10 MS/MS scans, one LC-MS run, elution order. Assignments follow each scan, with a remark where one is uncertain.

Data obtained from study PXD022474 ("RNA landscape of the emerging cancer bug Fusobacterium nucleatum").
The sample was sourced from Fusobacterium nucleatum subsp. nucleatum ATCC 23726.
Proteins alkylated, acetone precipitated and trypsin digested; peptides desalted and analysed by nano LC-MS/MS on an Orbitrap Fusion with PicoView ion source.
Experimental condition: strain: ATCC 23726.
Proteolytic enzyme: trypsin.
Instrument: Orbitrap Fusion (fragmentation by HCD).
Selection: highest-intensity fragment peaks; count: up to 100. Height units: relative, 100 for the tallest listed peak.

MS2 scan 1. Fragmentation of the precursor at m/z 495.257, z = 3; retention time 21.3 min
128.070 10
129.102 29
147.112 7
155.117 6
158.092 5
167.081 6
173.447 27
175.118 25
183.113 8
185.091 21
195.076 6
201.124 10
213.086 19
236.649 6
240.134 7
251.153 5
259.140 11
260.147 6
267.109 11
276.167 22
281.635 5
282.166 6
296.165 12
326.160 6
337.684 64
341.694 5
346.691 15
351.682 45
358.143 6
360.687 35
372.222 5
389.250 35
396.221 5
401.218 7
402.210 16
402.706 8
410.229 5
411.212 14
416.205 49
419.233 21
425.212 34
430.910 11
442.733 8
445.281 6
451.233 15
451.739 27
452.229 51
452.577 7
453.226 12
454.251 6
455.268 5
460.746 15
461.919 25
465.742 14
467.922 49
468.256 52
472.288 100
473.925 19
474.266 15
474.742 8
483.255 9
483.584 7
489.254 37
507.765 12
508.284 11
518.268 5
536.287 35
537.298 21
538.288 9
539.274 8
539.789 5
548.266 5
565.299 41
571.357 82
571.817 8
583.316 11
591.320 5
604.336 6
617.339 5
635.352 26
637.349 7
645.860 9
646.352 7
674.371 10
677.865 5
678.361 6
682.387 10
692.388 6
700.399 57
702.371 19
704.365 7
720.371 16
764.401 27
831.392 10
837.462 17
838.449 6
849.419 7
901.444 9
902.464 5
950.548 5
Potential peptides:
* [Delta:H(2)C(2)]-EGEKIHEVM[Oxidation]ITR, 0.70
* something unlisted, 0.30
Marked peaks:
128.070,a1
158.092,y1-NH3
175.118,y1
185.091,a2
195.076,b2-H2O
213.086,b2
259.140,y2-NH3
276.167,y2
351.682,b6-H2O++
360.687,b6++
372.222,y3-NH3
389.250,y3
416.205,b7-H2O++
419.233,y7-CH4SO++
425.212,b7++
451.233,y7++
465.742,b8-H2O++
472.288,y4-CH4SO
473.925,prec-CH4SO+++
474.742,b8++
489.254,prec-H2O+++
507.765,y8++
508.284,EKIH internal
518.268,y4-H2O
536.287,y4
548.266,b9++
565.299,b5-H2O
571.357,y5-CH4SO
571.817,y9++
583.316,b5
617.339,y5-H2O
635.352,y5
700.399,y6-CH4SO
720.371,b6
764.401,y6
831.392,b7-H2O
837.462,y7-CH4SO
849.419,b7
901.444,y7
950.548,y8-CH4SO

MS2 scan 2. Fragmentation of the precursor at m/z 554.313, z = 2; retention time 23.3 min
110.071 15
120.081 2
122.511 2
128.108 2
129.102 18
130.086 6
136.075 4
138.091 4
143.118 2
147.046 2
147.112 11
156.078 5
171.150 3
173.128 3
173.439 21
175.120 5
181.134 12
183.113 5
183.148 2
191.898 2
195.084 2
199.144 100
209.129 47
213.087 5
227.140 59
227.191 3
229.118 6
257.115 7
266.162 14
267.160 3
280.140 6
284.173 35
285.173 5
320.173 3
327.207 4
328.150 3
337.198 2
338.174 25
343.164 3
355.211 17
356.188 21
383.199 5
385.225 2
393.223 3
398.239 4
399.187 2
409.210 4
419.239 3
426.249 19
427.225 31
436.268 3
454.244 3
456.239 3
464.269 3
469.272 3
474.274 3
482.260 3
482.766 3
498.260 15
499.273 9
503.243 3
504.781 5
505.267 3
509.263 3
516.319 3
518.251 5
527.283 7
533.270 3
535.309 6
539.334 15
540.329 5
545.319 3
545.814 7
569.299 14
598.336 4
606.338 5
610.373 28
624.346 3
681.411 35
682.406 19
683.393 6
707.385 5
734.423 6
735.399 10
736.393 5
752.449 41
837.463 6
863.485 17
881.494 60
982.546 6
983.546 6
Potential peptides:
* [Delta:H(2)C(2)]-VTEAAALAAHK, 0.90
PTMs: an acetaldehyde adduct on the N-terminus | Bonds covered: 10 of 10 | Protein's organism: Fusobacterium nucleatum | Order not shown by the fragments: none
Marked peaks:
110.071,imm H
129.102,y1-H2O
130.086,y1-NH3
147.112,y1
199.144,a2
209.129,b2-H2O
227.140,b2
266.162,y2-H2O
284.173,y2
327.207,AAAL internal
338.174,b3-H2O
343.164,EAAA internal
355.211,y3
356.188,b3
409.210,b4-H2O
426.249,y4
427.225,b4
482.766,y10-H2O++
498.260,b5
539.334,y5
545.319,prec-H2O++
545.814,prec-NH3++
569.299,b6
610.373,y6
681.411,y7
735.399,b8-H2O
752.449,y8
863.485,y9-H2O
881.494,y9
982.546,y10
983.546,y10 iso1

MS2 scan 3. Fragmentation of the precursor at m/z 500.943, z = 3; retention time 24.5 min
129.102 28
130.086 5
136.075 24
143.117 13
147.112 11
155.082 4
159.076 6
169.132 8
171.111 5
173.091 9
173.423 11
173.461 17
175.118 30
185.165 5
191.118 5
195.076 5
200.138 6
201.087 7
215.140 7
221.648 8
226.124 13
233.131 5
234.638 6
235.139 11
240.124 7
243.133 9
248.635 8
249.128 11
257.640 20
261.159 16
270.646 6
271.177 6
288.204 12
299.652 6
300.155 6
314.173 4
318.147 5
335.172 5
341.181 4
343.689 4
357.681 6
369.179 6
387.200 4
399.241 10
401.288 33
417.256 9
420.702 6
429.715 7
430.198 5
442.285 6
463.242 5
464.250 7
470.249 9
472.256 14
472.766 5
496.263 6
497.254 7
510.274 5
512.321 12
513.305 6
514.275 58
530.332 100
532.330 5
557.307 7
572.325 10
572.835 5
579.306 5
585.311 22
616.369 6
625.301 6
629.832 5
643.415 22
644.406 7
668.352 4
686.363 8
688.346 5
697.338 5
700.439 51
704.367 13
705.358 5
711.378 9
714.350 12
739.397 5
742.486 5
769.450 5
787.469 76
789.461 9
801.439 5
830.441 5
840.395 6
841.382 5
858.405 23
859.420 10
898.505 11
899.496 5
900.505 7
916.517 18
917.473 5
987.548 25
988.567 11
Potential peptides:
* RKNN[Deamidated]AESGIELLR, 0.40
* R[Deamidated]KNNAESGIELLR, 0.10
* RKN[Deamidated]NAESGIELLR, 0.05
* something unlisted, 0.45
Marked peaks for the first candidate:
143.117,GI-CO internal
171.111,GI internal
173.091,AE-CO internal
175.118,y1
201.087,AE internal
215.140,IE-CO internal
243.133,IE internal
248.635,b4-H2O++
249.128,b4-NH3++
257.640,b4++
271.177,y2-NH3
288.204,y2
300.155,GIE internal
357.681,b6++
399.241,b3
401.288,y3
420.702,b8-H2O++
496.263,b4-H2O
497.254,b4-NH3
512.321,y4-H2O
513.305,y4-NH3
514.275,b4
530.332,y4
585.311,b5
643.415,y5
686.363,a6
700.439,y6
714.350,b6
769.450,y7-H2O
787.469,y7
840.395,b8-H2O
841.382,b8-NH3
858.405,b8
898.505,y8-H2O
916.517,y8
987.548,y9

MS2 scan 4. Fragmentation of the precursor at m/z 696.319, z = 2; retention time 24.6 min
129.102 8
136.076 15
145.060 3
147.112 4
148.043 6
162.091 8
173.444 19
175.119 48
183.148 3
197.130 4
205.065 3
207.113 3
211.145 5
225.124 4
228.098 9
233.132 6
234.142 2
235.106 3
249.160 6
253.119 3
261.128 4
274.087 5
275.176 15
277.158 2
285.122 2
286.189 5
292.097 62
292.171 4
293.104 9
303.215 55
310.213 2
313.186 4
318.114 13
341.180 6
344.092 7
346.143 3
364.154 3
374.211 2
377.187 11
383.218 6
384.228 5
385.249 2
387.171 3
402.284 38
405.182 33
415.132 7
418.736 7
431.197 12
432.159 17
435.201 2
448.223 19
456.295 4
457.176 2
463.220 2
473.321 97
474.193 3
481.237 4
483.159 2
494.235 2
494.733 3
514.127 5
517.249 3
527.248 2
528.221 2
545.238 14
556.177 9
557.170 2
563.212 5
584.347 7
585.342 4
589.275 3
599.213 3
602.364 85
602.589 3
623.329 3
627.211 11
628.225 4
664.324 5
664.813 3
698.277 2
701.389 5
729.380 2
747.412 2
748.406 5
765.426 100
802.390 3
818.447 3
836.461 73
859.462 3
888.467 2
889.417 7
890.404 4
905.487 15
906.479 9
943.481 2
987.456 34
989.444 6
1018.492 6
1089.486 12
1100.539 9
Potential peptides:
* SGM[Oxidation]LC[Trioxidation]AYEAVKR, 0.90
PTMs: oxidation on M3 and trioxidation on C5 | Bonds covered: 10 of 11 | Protein's organism: Fusobacterium nucleatum | Order not shown by the fragments: S1-G2
Marked peaks:
136.076,imm Y
145.060,b2
175.119,y1
205.065,GM[Oxidation] internal
228.098,b3-CH4SO
233.132,M[Oxidation]L-CO internal
261.128,M[Oxidation]L internal
274.087,b3-H2O
286.189,y2-NH3
292.097,b3
303.215,y2
341.180,b4-CH4SO
346.143,AYE-H2O internal
364.154,AYE internal
374.211,y6-H2O++
377.187,a4
383.218,y6++
387.171,b4-H2O
402.284,y3
405.182,b4
418.736,y7++
456.295,y4-NH3
463.220,YEAV internal
473.321,y4
483.159,M[Oxidation]LC[Trioxidation]A internal
494.235,y8++
494.733,y8++ iso1
556.177,b5
563.212,b6-CH4SO
584.347,y5-H2O
585.342,y5-NH3
602.364,y5
627.211,b6
664.324,prec-CH4SO++
747.412,y6-H2O
748.406,y6-NH3
765.426,y6
818.447,y7-H2O
836.461,y7
987.456,y8
1100.539,y9

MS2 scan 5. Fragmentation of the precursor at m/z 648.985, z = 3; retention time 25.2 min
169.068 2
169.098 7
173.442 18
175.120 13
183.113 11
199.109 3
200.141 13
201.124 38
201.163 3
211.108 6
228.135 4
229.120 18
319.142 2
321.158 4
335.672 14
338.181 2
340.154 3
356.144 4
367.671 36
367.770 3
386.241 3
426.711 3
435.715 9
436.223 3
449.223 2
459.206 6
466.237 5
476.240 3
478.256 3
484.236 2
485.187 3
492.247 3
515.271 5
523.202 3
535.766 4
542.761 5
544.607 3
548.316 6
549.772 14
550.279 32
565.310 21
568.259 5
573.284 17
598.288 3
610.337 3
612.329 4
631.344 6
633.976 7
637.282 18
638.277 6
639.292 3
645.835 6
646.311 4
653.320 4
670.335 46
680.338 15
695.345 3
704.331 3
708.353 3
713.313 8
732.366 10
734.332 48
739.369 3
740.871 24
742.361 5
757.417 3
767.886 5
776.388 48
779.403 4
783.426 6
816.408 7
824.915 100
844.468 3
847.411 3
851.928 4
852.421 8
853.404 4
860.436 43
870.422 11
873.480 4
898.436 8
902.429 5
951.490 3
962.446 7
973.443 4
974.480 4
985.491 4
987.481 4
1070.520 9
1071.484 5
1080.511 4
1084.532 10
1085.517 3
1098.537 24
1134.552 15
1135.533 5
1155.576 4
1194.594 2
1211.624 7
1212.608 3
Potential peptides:
* KKEPEEEIDIPPW[Dioxidation]M[Oxidation]R, 0.90
PTMs: dioxidation on W13 and oxidation on M14 | Bonds covered: 8 of 14 | Protein's organism: Fusobacterium nucleatum | Order not shown by the fragments: K1-E3, P4-E5, P12-M14
Marked peaks:
175.120,y1
319.142,y4++
335.672,y5-CH4SO++
356.144,EPE internal
367.671,y5++
386.241,b3
426.711,b7-H2O++
435.715,b7++
485.187,EPEE internal
523.202,y3-NH3
549.772,b9++
573.284,y4-CH4SO
612.329,b5
637.282,y4
645.835,b11-H2O++
670.335,y5-CH4SO
734.332,y5
847.411,y6
852.421,b7-H2O
853.404,b7-NH3
870.422,b7
962.446,y7
1098.537,b9
1194.594,b10-NH3
1211.624,b10

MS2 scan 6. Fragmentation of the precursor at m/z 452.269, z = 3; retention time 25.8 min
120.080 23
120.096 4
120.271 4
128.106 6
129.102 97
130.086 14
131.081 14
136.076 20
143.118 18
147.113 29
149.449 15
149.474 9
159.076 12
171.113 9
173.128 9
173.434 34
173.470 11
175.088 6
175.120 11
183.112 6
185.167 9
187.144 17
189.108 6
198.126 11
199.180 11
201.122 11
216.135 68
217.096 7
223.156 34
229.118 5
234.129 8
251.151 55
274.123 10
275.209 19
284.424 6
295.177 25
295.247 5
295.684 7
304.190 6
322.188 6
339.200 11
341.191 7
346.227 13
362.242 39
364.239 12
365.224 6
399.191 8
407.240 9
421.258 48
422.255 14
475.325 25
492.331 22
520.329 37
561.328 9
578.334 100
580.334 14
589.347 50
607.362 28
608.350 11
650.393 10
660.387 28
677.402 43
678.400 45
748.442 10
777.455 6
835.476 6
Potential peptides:
* HLLGVSAVCISKK, 0.99
PTMs: none | Bonds covered: 11 of 12 | Protein's organism: Fusobacterium nucleatum | Order not shown by the fragments: H1-L2
Marked peaks:
129.102,y1-H2O
130.086,y1-NH3
131.081,SA-CO internal
143.118,LG-CO internal
147.113,y1
159.076,SA internal
171.113,LG internal
173.128,IS-CO internal
183.112,IS-H2O internal
198.126,SK-H2O internal
201.122,IS internal
216.135,SK internal
223.156,a2
251.151,b2
274.123,AVC internal
275.209,y2
295.177,b6-H2O++
339.200,y6++
346.227,b3-H2O
362.242,y3
364.239,b3
421.258,b4
475.325,y4
492.331,a5
520.329,b5
578.334,y5
589.347,b6-H2O
607.362,b6
660.387,b7-H2O
677.402,y6
678.400,b7
748.442,y7
777.455,b8
835.476,y8

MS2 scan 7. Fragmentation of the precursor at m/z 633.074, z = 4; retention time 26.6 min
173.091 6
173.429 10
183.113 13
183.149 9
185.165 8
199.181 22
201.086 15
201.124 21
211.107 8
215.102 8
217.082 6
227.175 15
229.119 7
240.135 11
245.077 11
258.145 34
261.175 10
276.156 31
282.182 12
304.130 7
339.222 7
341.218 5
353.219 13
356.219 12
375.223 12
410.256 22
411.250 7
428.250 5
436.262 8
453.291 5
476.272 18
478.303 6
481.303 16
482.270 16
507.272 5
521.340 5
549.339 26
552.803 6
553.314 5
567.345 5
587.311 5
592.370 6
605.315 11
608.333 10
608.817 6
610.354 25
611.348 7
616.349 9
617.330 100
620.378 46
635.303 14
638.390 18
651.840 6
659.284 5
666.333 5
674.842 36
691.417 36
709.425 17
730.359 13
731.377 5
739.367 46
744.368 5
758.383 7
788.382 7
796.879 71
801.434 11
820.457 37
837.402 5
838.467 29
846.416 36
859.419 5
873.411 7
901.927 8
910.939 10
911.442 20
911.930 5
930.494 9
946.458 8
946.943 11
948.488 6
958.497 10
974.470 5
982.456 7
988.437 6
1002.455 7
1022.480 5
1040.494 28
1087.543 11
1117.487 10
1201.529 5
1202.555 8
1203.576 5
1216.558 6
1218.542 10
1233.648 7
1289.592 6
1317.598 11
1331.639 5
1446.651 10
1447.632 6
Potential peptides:
* EVKPIAAEVDEN[Deamidated]ERFPVETVEK, 0.99
PTMs: deamidation on N12 | Bonds covered: 16 of 21 | Protein's organism: Fusobacterium nucleatum | Order not shown by the fragments: E1-V2, K3-I5, P16-V17, E21-K22
Marked peaks:
173.091,AE-CO internal
201.086,AE internal
201.124,a2
211.107,b2-H2O
215.102,VD internal
217.082,DE-CO internal
229.119,b2
245.077,DE internal
258.145,y2-H2O
276.156,y2
282.182,PIA internal
353.219,PIAA internal
375.223,y3
436.262,b4-H2O
476.272,y4
549.339,b5-H2O
552.803,y9++
567.345,b5
587.311,y5-H2O
605.315,y5
608.333,y10-H2O++
608.817,y10-NH3++
617.330,y10++
620.378,b6-H2O
638.390,b6
666.333,y11-NH3++
674.842,y11++
691.417,b7-H2O
709.425,b7
730.359,y12-H2O++
739.367,y12++
796.879,y13++
801.434,y7
820.457,b8-H2O
837.402,y14-H2O++
838.467,b8
846.416,y14++
901.927,y15-H2O++
910.939,y15++
911.442,y15++ iso1
930.494,y8-H2O
946.458,y16++
948.488,y8
1233.648,y10
1331.639,y11-NH3

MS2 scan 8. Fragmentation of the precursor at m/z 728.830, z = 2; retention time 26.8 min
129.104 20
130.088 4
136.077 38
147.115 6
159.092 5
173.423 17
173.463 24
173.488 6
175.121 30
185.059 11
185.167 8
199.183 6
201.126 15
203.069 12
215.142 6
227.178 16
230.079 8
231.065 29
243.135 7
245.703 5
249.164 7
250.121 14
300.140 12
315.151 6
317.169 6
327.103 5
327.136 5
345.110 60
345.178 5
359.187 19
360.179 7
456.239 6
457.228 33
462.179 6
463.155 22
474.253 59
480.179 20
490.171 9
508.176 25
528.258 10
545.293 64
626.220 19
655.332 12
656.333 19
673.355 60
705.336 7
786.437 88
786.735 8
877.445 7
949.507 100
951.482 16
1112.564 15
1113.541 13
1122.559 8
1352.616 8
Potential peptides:
* DDNYYLQAPW[Oxidation]R, 0.70
* DDNYYLQAP[Oxidation]WR, 0.05
* something unlisted, 0.25
Marked peaks for the first candidate:
136.077,imm Y
159.092,imm W
175.121,y1
203.069,a2
230.079,DN internal
231.065,b2
300.140,PW[Oxidation] internal
327.103,b3-H2O
345.110,b3
359.187,y2-H2O
457.228,y3-NH3
474.253,y3
480.179,a4
490.171,b4-H2O
508.176,b4
545.293,y4
656.333,y5-NH3
673.355,y5
786.437,y6
949.507,y7
1112.564,y8

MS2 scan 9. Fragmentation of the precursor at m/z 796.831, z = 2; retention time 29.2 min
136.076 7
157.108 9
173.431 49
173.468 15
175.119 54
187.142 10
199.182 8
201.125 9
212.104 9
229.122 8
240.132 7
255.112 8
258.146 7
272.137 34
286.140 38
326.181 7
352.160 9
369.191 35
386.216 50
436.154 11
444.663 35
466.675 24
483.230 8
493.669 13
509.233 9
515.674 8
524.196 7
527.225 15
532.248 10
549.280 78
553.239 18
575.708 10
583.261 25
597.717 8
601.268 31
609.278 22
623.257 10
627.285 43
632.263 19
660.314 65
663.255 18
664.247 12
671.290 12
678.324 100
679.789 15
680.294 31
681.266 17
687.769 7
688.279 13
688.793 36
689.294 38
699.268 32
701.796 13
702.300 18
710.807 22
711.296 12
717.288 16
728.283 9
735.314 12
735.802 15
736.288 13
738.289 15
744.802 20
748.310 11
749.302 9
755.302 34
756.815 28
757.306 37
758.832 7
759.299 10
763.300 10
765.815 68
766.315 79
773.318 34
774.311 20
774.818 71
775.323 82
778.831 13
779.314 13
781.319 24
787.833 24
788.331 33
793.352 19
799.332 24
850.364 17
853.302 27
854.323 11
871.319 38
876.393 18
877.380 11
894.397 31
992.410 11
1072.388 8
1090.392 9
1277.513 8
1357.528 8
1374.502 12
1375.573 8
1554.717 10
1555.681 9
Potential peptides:
* GDIIFDTDEYPNR with a calcium ion in place of two protons (+37.947 Da); the site is not settled, 0.90
Protein's organism: Fusobacterium nucleatum
Marked peaks:
136.076,imm Y
157.108,y1-H2O
175.119,y1
258.146,a3
272.137,y2-NH3
286.140,b3
369.191,y3-NH3
386.216,y3
515.674,y8-NH3++
524.196,y8++
532.248,y4-NH3
549.280,y4
597.717,y9++
660.314,y5-H2O
678.324,y5
681.266,b6-H2O
699.268,b6
701.796,y11-H2O++
702.300,y11-NH3++
710.807,y11++
787.833,prec-H2O++
788.331,prec-NH3++
793.352,y6
876.393,y7-H2O
877.380,y7-NH3
894.397,y7

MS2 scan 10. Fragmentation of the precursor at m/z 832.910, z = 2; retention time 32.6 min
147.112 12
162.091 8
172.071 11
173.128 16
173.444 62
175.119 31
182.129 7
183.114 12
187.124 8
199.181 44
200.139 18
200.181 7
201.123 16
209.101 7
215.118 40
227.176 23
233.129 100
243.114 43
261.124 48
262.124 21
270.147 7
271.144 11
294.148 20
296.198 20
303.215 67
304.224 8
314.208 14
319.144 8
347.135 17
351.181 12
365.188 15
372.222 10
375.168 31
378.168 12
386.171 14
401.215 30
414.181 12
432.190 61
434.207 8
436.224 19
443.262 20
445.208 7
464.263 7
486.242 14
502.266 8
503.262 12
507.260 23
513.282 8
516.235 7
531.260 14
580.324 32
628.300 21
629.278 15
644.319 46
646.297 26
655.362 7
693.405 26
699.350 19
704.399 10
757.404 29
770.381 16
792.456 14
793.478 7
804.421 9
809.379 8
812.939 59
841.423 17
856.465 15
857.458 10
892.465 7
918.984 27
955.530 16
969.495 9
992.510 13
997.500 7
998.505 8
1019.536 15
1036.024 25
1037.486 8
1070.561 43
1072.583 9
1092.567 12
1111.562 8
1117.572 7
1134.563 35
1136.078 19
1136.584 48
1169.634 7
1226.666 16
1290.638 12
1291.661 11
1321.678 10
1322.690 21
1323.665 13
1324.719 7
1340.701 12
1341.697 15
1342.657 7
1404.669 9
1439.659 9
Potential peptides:
* [Acetyl]-AFNGVDYVIHAAAM[Oxidation]K, 0.90
PTMs: acetylation on the N-terminus and oxidation on M14 | Bonds covered: 13 of 14 | Protein's organism: Fusobacterium nucleatum | Order not shown by the fragments: A1-F2
Marked peaks:
147.112,y1
233.129,a2
243.114,b2-H2O
261.124,b2
294.148,y2
351.181,HAAA internal
365.188,y3
372.222,y4-CH4SO
375.168,b3
378.168,VDY internal
386.171,NGVD internal
414.181,b4-H2O
432.190,b4
436.224,y4
443.262,y5-CH4SO
503.262,a5
507.260,y5
513.282,YVIH internal
531.260,b5
580.324,y6-CH4SO
644.319,y6
693.405,y7-CH4SO
757.404,y7
856.465,y8
1019.536,y9
1070.561,y10-CH4SO
1134.563,y10
1169.634,y11-CH4SO
1290.638,y12
1340.701,y13-CH4SO
1341.697,y13-CH4SO iso1